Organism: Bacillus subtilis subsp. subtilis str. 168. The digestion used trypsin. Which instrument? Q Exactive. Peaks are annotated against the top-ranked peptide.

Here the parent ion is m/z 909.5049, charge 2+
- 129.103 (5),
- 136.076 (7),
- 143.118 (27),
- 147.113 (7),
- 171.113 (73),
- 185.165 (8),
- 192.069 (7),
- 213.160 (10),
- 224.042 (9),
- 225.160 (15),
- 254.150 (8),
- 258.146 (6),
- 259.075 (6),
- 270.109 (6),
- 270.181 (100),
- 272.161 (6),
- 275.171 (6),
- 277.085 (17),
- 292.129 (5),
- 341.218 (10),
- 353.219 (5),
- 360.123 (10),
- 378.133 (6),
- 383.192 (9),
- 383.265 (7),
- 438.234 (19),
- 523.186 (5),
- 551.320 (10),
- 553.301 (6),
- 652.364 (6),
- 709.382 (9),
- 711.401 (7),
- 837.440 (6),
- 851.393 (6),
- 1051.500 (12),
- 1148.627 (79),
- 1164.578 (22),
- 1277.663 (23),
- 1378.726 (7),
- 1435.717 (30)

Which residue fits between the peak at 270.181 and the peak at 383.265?
Difference 113.084, in line with leucine or isoleucine (L/I) (residue mass 113.084).

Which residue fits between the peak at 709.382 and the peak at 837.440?
The interval measures 128.058 and matches glutamine (Q), residue mass 128.059.

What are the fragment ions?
[(129.103, "y1-H2O"), (136.076, "imm. Y"), (143.118, "a2"), (147.113, "y1"), (171.113, "b2"), (185.165, "int(VL-CO)"), (213.160, "int(VL)"), (254.150, "int(LGT-H2O)"), (258.146, "y2-NH3"), (270.181, "b3"), (272.161, "int(LGT)"), (275.171, "y2"), (292.129, "int(YQ)"), (383.265, "b4"), (438.234, "y3"), (551.320, "y4"), (652.364, "b7-H2O"), (709.382, "y6"), (837.440, "y7"), (1148.627, "y10"), (1277.663, "y11"), (1378.726, "y12"), (1435.717, "y13")]

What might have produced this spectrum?
* AVVLGTEPTIQSAIYQK (99%)

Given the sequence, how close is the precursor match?
The deviation from the calculated m/z of 909.5040 is +1.0 ppm.